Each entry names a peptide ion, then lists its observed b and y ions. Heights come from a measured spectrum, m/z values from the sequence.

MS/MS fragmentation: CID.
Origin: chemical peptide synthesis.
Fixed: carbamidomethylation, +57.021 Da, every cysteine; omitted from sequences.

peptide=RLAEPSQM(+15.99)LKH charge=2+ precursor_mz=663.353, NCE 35
1170.630	100 <b10>
654.357	57 <b6>
1042.535	53 <b9>
470.272	33 <b4>
856.435	25 <y7>
782.416	17 <b7>
465.229	14 <b8++>
521.771	8 <b9++>
929.451	8 <b8>
585.819	7 <b10++>
341.230	6 <b3>
567.325	3 <b5>
284.166	2 <b5++>
284.172	2 <y2>
270.192	2 <b2>
1169.598	2 <y10>
397.256	1 <y3>
544.291	1 <y4>
985.477	1 <y8>
1056.514	1 <y9>

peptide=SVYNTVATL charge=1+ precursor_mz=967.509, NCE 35
836.415	100 <b8>
664.330	68 <b6>
735.367	47 <b7>
781.409	21 <y7>
565.262	20 <b5>
618.346	17 <y6>
504.303	6 <y5>
464.214	4 <b4>
403.255	2 <y4>
350.171	1 <b3>
304.187	1 <y3>

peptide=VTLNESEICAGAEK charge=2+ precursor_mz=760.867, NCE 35
964.440	100 <y9>
635.282	77 <y6>
748.366	54 <y7>
660.809	54 <y12++>
1207.526	42 <y11>
877.408	37 <y8>
1093.483	35 <y10>
475.251	22 <y5>
404.214	21 <y4>
557.293	17 <b5>
1320.610	14 <y12>
886.452	13 <b8>
711.332	12 <y13++>
1117.519	8 <b10>
1245.578	7 <b12>
773.368	6 <b7>
428.250	6 <b4>
347.193	6 <y3>
1046.482	6 <b9>
1374.621	5 <b13>
276.155	5 <y2>
604.267	5 <y11++>
1174.541	5 <b11>
644.325	3 <b6>
314.207	1 <b3>
1421.658	1 <y13>
547.245	1 <y10++>
439.208	1 <y8++>
482.724	1 <y9++>
374.687	1 <y7++>